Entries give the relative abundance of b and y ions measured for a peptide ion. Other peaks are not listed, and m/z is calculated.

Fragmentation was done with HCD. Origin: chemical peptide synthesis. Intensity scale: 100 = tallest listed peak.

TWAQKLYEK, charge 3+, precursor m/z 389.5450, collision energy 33
147.113/100 y1
439.219/61 y3
680.398/55 y5
552.303/50 y4
276.155/33 y2
288.134/22 b2
440.250/17 y7^2
879.493/12 y7
808.456/7 y6
359.171/4 b3

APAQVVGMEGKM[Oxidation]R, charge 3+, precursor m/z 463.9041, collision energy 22
611.308/100 y11^2
659.834/31 y12^2
511.760/26 y9^2
575.789/26 y10^2
169.097/21 b2
462.225/21 y8^2
254.139/10 y4^2
240.134/7 b3
412.691/7 y7^2
824.375/7 y7
368.193/5 b4
467.261/5 b5
623.351/5 b7
636.313/5 y5
175.119/2 y1
923.444/2 y8

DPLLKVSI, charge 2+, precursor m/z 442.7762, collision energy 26
559.381/100 y5
385.263/99 y7^2
672.465/65 y6
446.297/51 y4
213.087/44 b2
326.171/44 b3
219.134/34 y2
132.102/33 y1
753.451/25 b7
666.419/20 b6
439.255/14 b4
336.736/12 y6^2
318.202/8 y3
567.350/7 b5
769.518/4 y7
377.229/3 b7^2